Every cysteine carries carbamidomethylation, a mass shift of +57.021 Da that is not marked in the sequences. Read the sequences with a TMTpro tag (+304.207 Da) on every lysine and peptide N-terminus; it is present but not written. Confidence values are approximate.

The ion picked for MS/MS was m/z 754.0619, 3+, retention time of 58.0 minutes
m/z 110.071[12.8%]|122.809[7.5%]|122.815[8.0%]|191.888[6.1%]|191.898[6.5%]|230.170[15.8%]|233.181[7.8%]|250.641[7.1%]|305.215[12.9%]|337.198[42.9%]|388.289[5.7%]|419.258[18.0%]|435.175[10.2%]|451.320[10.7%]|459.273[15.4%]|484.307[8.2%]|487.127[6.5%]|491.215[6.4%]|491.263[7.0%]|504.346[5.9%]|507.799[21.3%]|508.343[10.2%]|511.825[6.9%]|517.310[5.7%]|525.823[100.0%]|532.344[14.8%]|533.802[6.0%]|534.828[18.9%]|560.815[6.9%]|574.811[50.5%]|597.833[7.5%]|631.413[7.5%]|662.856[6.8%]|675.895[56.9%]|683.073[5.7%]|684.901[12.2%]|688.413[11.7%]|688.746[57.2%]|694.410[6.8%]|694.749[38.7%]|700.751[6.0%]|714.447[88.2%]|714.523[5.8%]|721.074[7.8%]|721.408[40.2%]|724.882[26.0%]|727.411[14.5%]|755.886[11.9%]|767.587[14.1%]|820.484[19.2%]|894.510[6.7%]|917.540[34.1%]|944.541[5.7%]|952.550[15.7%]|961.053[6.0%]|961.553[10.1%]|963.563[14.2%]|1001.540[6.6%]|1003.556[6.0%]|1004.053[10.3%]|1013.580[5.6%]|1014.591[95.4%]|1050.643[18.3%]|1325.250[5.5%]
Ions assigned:
y1 +K	451.320
y2 +G	508.343
y5 +PSQ	820.484
y6 +P	917.540
y6++	459.273
y7 +P	1014.591
y7++	507.799
y10++ +PRT[Phospho]	724.882
b1 +N	419.258
b2 +I	532.344
b3 +V	631.413
y10-H3PO4++	675.895
b4-H3PO4	714.447
b6-H3PO4++	484.307
b7-H3PO4++	574.811
a2	504.346
parent-H3PO4+++	721.408
int T[Phospho]PR	435.175
intact tag	305.215
First choice: NIVT[Phospho]PRT[Phospho]PPPSQGK
Match confidence: high, 99%
Mods: phosphorylation on T4 and phosphorylation on T7
Elemental formula: C81[13C]14H162N22[15N]4O32P2
Calculated monoisotopic mass: 2259.1675 Da
Intensity explained: 48%
Bond coverage: 9 of 13
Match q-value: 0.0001
Organism: Mus musculus
Measured neutral mass: 2259.164 Da

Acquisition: The sample under study is from Mus musculus. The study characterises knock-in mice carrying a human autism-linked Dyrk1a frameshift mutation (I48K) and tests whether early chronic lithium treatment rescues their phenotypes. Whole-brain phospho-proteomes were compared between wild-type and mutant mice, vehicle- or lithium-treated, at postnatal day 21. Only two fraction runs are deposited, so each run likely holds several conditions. Sample conditions: material: whole brain; time: postnatal day 21; extract: phosphopeptide immunoaffinity enrichment. Digestion: trypsin. These are HCD spectra acquired on Orbitrap Fusion.